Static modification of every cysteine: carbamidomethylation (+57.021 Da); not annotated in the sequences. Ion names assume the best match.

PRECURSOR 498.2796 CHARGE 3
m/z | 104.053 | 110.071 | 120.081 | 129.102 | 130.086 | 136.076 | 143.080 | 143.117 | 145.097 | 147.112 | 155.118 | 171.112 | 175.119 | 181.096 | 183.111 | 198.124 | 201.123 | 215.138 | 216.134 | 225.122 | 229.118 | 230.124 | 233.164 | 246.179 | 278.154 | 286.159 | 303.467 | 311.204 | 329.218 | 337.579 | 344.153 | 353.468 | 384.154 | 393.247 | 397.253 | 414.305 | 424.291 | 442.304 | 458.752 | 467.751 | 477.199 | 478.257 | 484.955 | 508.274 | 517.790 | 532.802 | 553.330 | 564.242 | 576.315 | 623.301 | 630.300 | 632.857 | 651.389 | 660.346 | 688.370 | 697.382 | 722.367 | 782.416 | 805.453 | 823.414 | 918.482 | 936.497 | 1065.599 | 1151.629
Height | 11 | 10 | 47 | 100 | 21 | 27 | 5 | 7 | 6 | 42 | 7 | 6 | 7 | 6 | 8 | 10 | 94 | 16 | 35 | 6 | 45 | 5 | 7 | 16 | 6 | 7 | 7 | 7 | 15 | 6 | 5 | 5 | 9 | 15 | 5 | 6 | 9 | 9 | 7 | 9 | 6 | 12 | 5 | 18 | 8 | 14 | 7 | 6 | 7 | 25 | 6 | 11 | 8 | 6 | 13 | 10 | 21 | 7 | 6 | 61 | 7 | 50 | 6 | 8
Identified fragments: 147.112 (y1), 246.179 (y2), 393.247 (y3), 508.274 (y4), 623.301 (y5), 722.367 (y6), 823.414 (y7), 936.497 (y8), 532.802 (y9++), 1151.629 (y10), 576.315 (y10++), 632.857 (y11++), 697.382 (y12++), 229.118 (b2), 129.102 (y1-H2O), 130.086 (y1-NH3), 918.482 (y8-H2O), 688.370 (y12-H2O++), 201.123 (a2), 198.124 (SK-H2O internal), 215.138 (LT internal), 216.134 (SK internal), 311.204 (LSK-H2O internal), 329.218 (LSK internal), 477.199 (VDDF internal), 120.081 (Imm-F), 230.124 (b2 13C)
Likeliest peptide: VELSKLTVDDFVK (99%)
Monoisotopic mass: 1491.8185 Da; Precursor error: -1.0 ppm; Bond coverage: 12 of 12; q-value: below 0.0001; Protein match: ATP-dependent protease ATPase subunit HslU (hslU, A0ABM5LW89); Protein positions: 354-366; Order not shown by the fragments: none

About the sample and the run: The sample under study is from Bacillus atrophaeus ATCC 9372. Experimental condition: strain: ATCC 9372; material: spores; extract: SDS-PAGE single band, trypsin digest. Protein cleavage by trypsin. Instrument used: Q Exactive HF.